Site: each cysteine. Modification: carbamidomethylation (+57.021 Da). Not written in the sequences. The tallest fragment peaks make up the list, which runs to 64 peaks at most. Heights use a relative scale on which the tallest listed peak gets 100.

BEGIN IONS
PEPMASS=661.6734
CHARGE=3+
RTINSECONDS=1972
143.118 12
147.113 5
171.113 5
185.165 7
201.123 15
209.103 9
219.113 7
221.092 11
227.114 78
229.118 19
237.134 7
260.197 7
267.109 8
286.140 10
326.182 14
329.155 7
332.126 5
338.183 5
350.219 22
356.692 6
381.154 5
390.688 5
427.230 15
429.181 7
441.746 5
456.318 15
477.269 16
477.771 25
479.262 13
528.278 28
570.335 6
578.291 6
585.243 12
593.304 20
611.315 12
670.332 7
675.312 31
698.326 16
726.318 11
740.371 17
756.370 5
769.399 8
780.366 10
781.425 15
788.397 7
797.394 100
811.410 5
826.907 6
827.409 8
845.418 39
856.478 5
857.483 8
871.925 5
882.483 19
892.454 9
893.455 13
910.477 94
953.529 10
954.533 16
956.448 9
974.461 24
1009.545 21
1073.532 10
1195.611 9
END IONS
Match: VIHENFGIVEGLM(+15.99)TTVHA (high)
Elemental formula: C88H139N23O27S
Calculated monoisotopic mass: 1981.9931 Da
Precursor mass error: +2.6 ppm
Backbone bonds with an ion: 14 of 17
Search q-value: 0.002
Source protein: Glyceraldehyde-3-phosphate dehydrogenase (Cthe_0137, A3DBP9)
Species: Acetivibrio thermocellus
Measured neutral mass: 1981.998 Da
Specificity: one end was not made by the enzyme
Order not shown by the fragments: V1-H3, H17-A18
Fragment annotation: 227.114 [y2]; 326.182 [y3]; 427.230 [y4]; 528.278 [y5]; 675.312 [y6]; 788.397 [y7]; 845.418 [y8]; 974.461 [y9]; 1073.532 [y10]; 350.219 [b3]; 479.262 [b4]; 593.304 [b5]; 740.371 [b6]; 797.394 [b7]; 910.477 [b8]; 1009.545 [b9]; 1195.611 [b11]; 209.103 [y2-H2O]; 611.315 [y6-CH4SO]; 329.155 [y6-H2O++]; 781.425 [y8-CH4SO]; 827.409 [y8-H2O]; 956.448 [y9-H2O]; 780.366 [b7-NH3]; 390.688 [b7-NH3++]; 893.455 [b8-NH3]; 185.165 [a2]; 769.399 [a7]; 882.483 [a8]; 143.118 [int GI-CO]; 171.113 [int GI]; 201.123 [int TV]; 229.118 [int VE]; 237.134 [int VH]; 267.109 [int HE]; 286.140 [int VEG]; 338.183 [int TVH]; 381.154 [int HEN]

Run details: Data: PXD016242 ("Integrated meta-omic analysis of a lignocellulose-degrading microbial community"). The sample: organism: SEM1b microbial consortium (Ruminiclostridium thermocellum, Coprothermobacter proteolyticus, Methanothermobacter thermautotrophicus and others); material: cells from culture; medium: spruce cellulose medium; time: 13 h. Enzymatic digestion was performed using trypsin. For these measurements the instrument was Q Exactive and fragmentation was done by HCD.